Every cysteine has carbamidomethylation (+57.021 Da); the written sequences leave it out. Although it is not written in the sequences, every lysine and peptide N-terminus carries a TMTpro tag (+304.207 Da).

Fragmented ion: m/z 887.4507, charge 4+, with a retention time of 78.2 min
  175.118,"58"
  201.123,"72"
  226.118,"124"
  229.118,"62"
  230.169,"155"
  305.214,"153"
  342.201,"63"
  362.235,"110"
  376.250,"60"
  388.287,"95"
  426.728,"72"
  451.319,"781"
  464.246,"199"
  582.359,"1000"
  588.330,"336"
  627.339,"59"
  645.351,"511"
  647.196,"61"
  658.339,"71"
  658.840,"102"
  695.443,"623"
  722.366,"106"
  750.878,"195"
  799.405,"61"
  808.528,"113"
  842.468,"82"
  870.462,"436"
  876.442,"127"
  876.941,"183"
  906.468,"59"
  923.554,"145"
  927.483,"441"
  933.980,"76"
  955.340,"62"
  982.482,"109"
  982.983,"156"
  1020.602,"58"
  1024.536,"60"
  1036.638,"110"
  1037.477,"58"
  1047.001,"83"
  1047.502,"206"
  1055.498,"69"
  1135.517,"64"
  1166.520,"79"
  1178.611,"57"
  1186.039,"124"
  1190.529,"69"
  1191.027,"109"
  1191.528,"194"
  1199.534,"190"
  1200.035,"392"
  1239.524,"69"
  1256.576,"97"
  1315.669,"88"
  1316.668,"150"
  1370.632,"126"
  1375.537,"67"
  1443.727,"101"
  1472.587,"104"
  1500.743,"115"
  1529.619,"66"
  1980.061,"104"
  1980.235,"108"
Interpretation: GPEGPQGPPGHQGPPGP(ox)DECEILDIIMK - toss-up; alternatively GPEGPQGPPGHQGPP(ox)GPDECEILDIIMK - toss-up
Protein match: Collagen alpha-1(VI) chain (COL6A1, P12109) | Protein positions: 575-602 | Taxon: Homo sapiens | Precursor neutral mass: 3545.774 Da
Fragment annotation (first sequence): 201.123 = int(LD-CO); 226.118 = int(PQ); 229.118 = int(LD); 305.214 = whole tag; 342.201 = int(ILD); 362.235 = b1; 451.319 = y1; 582.359 = y2; 588.330 = b3; 627.339 = b4-H2O; 645.351 = b4; 647.196 = int(P(ox)DECE); 658.339 = b11(2+); 658.840 = b11(2+) iso1; 695.443 = y3; 722.366 = b12(2+); 750.878 = b13(2+); 799.405 = b14(2+); 808.528 = y4; 842.468 = a6; 870.462 = b6; 876.442 = b16(2+); 876.941 = b16(2+) iso1; 923.554 = y5; 927.483 = b7; 1024.536 = b8; 1036.638 = y6; 1178.611 = b10; 1190.529 = b21-H2O(2+); 1191.027 = b21-NH3(2+); 1191.528 = b21-NH3(2+) iso1; 1199.534 = b21(2+); 1200.035 = b21(2+) iso1; 1315.669 = b11; 1443.727 = b12; 1500.743 = b13

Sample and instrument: The sample under study is from Homo sapiens. The sample: strain: IMR-90; material: lung fibroblast culture supernatant (secretome); method: TMT multiplexed, Orbitrap Fusion Lumos; extract: tryptic peptides. The proteins had been digested by trypsin.